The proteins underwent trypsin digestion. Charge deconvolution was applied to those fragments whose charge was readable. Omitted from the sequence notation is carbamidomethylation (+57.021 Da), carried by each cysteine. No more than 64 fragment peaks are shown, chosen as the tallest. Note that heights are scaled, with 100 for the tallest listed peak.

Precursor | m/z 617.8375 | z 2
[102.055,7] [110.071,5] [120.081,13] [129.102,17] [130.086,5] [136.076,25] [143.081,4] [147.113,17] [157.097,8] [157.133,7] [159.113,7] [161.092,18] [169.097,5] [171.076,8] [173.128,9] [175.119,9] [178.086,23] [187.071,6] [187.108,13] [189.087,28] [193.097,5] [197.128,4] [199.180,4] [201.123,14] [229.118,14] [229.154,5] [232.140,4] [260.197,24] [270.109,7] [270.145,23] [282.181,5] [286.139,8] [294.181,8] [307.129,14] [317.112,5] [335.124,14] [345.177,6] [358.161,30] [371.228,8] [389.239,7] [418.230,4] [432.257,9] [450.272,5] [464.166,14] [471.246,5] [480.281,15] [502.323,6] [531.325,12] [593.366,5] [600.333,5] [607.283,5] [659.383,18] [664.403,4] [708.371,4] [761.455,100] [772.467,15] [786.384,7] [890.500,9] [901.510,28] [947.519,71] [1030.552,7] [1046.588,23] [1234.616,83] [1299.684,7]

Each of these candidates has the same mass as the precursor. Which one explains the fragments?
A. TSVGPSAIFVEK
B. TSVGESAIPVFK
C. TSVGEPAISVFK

Answer C: TSVGEPAISVFK. For the b and y ions, the match counts are 6 for A, 8 for B and 11 for C.

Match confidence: almost certain
Fragment matches:
147.113 y1
294.181 y2
480.281 y4
593.366 y5
664.403 y6
761.455 y7
890.500 y8
947.519 y9
1046.588 y10
189.087 b2
345.177 b4
129.102 y1-18
130.086 y1-17
171.076 b2-18
270.145 b3-18
161.092 a2
282.181 int. PAI
286.139 int. VGE
371.228 int. AISV
102.055 E immonium
120.081 F immonium